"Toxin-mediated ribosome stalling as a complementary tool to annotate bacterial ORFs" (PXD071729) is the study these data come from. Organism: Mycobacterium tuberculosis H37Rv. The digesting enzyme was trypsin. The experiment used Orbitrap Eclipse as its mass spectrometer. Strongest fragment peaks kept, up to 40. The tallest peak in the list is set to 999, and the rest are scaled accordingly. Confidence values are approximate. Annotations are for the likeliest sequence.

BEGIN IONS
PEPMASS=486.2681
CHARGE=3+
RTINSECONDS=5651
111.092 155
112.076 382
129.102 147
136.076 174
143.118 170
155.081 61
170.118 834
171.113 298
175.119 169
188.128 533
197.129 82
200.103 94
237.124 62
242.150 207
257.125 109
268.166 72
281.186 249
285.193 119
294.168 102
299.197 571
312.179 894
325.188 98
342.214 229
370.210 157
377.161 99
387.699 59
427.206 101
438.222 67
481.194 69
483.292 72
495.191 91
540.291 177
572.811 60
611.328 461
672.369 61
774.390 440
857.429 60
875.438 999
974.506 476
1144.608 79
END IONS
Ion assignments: [(175.119, "y_1 +R"), (312.179, "y_2 +H"), (427.206, "y_3 +D"), (540.291, "y_4 +L"), (611.328, "y_5 +A"), (774.390, "y_6 +Y"), (387.699, "y_6²⁺"), (875.438, "y_7 +T"), (438.222, "y_7²⁺"), (974.506, "y_8 +V"), (1144.608, "y_10 +GL"), (572.811, "y_10²⁺"), (171.113, "b_2 +LG"), (242.150, "b_3 +A"), (370.210, "b_5 +AG"), (483.292, "b_6 +L"), (294.168, "y_2-H2O"), (857.429, "y_7-H2O"), (143.118, "a_2"), (342.214, "a_5"), (200.103, "int(GAA)"), (257.125, "int(GAAG)"), (136.076, "imm. Y")]
Shortlist:
1. LGAAGLVTYALDHR	0.99
Calculated monoisotopic mass: 1455.7834 Da | Error: -0.6 ppm | Intensity explained: 61% | Cleavages seen: 12 of 13 | From protein: Monoacylglycerol lipase (Rv0183, O07427) | Residues: 53-66 | Stretches of unproven order: L1-G2